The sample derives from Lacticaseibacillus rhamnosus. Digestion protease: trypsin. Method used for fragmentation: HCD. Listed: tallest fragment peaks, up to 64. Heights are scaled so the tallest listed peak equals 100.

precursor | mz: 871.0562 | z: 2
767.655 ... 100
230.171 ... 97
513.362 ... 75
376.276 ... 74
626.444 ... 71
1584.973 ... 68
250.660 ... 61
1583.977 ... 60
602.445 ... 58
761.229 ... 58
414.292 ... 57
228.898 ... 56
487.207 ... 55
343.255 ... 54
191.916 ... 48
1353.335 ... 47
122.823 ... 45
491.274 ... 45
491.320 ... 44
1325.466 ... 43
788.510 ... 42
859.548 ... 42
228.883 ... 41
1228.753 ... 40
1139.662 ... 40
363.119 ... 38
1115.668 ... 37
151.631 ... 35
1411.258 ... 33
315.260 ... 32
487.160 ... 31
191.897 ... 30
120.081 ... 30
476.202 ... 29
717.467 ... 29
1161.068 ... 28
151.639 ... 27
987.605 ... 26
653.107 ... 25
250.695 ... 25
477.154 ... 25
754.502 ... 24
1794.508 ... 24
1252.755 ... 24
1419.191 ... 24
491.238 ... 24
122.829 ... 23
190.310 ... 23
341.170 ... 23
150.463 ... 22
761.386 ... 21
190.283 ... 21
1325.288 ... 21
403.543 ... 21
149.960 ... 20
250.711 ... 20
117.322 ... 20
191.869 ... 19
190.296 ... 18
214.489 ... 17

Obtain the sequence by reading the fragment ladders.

Precursor m/z 871.0562 at 2+ works out to 1740.098 Da neutral mass.

Reading from the C-terminal end, the y series starts at water plus a proton (19.018):
y1 376.276: +357.258 = K(+229.16)
y3 602.445: +226.169 = a mass that would fit L/I + L/I
y4 717.467: +115.022 = D
y5 788.510: +71.043 = A
y6 859.548: +71.038 = A
y7 987.605: +128.057 = Q
y8 1115.668: +128.063 = Q
y9 1228.753: +113.085 = L/I
How far from the last y ion to MH+? 512.35 = a gap that this step does not resolve

b ions read from the N-terminal end; the starting point is a proton (1.007):
b1 343.255: +342.248 = L/I with the terminal +229.16
b2 414.292: +71.037 = A
b3 513.362: +99.070 = V
b4 626.444: +113.082 = L/I
b5 754.502: +128.058 = Q
b? 1139.662: +385.160 = a gap that this step does not resolve
b? 1252.755: +113.093 = L/I
Subtracting water and the last b ion from MH+: 470.34 = a gap that may be K(+229.16) + L/I (this step gives no order)

Given the precursor mass, the b ion at 1252.755 and the y ion at 376.276 break bonds that are 113.08 apart: L/I

The peptide comes out as [TMT6plex]-IAVLQQAADLLK[TMT6plex], calculated mass 1740.092 Da. The mass differences alone cannot distinguish L from I.

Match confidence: 99%
Ion assignments: 230.17 is cleaved tag, 315.26 is a1, 343.26 is b1, 376.28 is y1, 414.29 is b2, 513.36 is b3, 602.45 is y3, 626.44 is b4, 717.47 is y4, 754.50 is b5, 788.51 is y5, 859.55 is y6, 987.61 is y7, 1115.67 is y8, 1139.66 is b9, 1228.75 is y9, 1252.76 is b10